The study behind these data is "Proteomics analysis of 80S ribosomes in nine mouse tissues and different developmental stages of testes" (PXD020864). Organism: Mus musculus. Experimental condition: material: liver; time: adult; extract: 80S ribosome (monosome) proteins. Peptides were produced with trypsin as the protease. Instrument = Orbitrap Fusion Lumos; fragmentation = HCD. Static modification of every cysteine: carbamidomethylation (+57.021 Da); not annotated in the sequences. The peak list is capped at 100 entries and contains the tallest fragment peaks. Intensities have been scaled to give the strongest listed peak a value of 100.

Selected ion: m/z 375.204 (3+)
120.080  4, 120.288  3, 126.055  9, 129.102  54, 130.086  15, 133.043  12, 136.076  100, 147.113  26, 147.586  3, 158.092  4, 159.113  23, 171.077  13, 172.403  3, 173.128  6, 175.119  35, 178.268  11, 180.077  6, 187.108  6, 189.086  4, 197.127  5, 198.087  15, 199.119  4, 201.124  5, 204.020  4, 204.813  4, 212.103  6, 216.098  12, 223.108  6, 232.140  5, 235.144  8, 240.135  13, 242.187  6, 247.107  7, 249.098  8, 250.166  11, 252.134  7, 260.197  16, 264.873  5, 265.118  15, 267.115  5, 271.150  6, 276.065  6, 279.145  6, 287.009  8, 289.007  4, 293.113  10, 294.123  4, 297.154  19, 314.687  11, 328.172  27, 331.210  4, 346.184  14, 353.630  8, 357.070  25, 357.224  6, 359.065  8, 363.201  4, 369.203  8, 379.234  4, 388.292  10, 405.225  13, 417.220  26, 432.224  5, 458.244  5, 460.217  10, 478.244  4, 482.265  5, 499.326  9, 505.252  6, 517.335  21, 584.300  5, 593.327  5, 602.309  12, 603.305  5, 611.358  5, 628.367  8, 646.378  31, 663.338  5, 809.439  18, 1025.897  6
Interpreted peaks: 147.11 is y1, 260.20 is y2, 388.29 is y3, 517.34 is y4, 646.38 is y5, 809.44 is y6, 405.23 is y6 2+, 216.10 is b2, 129.10 is y1-H2O, 130.09 is y1-NH3, 242.19 is y2-H2O, 499.33 is y4-H2O, 250.17 is y4-H2O 2+, 628.37 is y5-H2O, 314.69 is y5-H2O 2+, 198.09 is b2-H2O, 297.15 is b3-H2O, 460.22 is b4-H2O, 369.20 is prec-H2O 3+, 136.08 is Imm-Y
Best hit: QSVYEEKLK
P(correct): 0.99
Competing matches: none
PTMs: none | Formula: C50H82N12O17 | Theoretical neutral mass: 1122.5921 Da | Share of listed intensity explained: 46% | Precursor neutral mass: 1122.590 Da | Residues the ladder does not order: Q1-S2